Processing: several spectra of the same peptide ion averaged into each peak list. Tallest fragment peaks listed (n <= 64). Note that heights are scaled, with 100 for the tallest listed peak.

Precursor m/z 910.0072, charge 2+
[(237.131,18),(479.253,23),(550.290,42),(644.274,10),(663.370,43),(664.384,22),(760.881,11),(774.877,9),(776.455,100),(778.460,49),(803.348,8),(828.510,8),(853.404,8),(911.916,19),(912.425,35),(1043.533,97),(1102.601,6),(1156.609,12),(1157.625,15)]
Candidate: HVIEALLPLLQASSDGR (confidence 0.90)
Modified residues: none
Elemental formula: C80H135N23O25
Monoisotopic mass: 1817.9999 Da
Bond coverage: 5 of 16
Order not fixed by the main ion series: H1-V2, I3-E4, P8-R17
Annotated peaks:
776.455,b7
1043.533,y10
663.370,b6
550.290,b5
479.253,b4
664.384,b6 iso1
237.131,b2
1157.625,y11 iso1
1156.609,y11

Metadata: Species sampled: Zea mays. Ions fragmented via CID.